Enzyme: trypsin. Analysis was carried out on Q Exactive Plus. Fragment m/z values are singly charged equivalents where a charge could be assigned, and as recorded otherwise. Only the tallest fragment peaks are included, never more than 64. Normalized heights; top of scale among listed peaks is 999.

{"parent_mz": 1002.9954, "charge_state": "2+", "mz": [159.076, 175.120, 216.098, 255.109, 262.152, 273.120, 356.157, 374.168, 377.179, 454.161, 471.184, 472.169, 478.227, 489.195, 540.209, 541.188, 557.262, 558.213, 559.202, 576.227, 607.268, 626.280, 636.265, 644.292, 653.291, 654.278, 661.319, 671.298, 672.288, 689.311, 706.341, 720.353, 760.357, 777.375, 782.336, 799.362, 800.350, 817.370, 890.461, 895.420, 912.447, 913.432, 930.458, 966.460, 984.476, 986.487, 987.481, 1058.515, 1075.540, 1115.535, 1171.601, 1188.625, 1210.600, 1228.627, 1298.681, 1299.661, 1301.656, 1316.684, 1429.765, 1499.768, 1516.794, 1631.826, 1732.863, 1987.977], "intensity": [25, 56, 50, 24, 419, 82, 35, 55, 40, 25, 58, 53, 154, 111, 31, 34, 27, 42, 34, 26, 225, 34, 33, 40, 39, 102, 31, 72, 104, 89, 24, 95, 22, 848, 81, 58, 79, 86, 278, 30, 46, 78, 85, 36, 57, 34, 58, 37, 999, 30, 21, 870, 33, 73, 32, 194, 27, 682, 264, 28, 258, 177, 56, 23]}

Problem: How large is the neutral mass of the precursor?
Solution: Neutral mass = 2 × (m/z − 1.00728) = 2003.976 Da.

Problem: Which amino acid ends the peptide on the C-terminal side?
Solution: It is arginine (R).

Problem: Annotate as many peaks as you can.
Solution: 159.076 [b(2)], 175.120 [y(1)], 216.098 [int. NT], 255.109 [b(3)-H2O], 262.152 [y(2)], 273.120 [b(3)], 356.157 [b(4)-H2O], 374.168 [b(4)], 377.179 [y(3)], 471.184 [b(5)-H2O], 472.169 [b(5)-NH3], 478.227 [y(4)], 489.195 [b(5)], 558.213 [b(6)-H2O], 559.202 [b(6)-NH3], 576.227 [b(6)], 607.268 [y(5)], 661.319 [a(7)], 671.298 [b(7)-H2O], 672.288 [b(7)-NH3], 689.311 [b(7)], 720.353 [y(6)], 777.375 [y(7)], 799.362 [b(8)-H2O], 800.350 [b(8)-NH3], 817.370 [b(8)], 890.461 [y(8)], 912.447 [b(9)-H2O], 913.432 [b(9)-NH3], 930.458 [b(9)], 986.487 [y(9)-H2O], 987.481 [y(9)-NH3], 1058.515 [y(10)-NH3], 1075.540 [y(10)], 1115.535 [b(11)], 1171.601 [y(11)-NH3], 1188.625 [y(11)], 1210.600 [b(12)-H2O], 1228.627 [b(12)], 1298.681 [y(12)-H2O], 1299.661 [y(12)-NH3], 1316.684 [y(12)], 1429.765 [y(13)], 1499.768 [y(14)-NH3], 1516.794 [y(14)], 1631.826 [y(15)], 1732.863 [y(16)]

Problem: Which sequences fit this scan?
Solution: TGNTDSLQLANIGLETDSR
Probability correct: 99%
Lower-ranked matches: nothing close

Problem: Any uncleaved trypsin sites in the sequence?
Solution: It has none.

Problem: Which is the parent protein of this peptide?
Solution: Soluble pyridine nucleotide transhydrogenase (sthA, A0A7H8UBS3), residues 272 to 290.

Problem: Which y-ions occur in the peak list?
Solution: y1, y2, y3, y4, y5, y6, y7, y8, y10, y11, y12, y13, y14, y15 and y16.

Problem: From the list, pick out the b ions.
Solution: b2, b3, b4, b5, b6, b7, b8, b9, b11 and b12.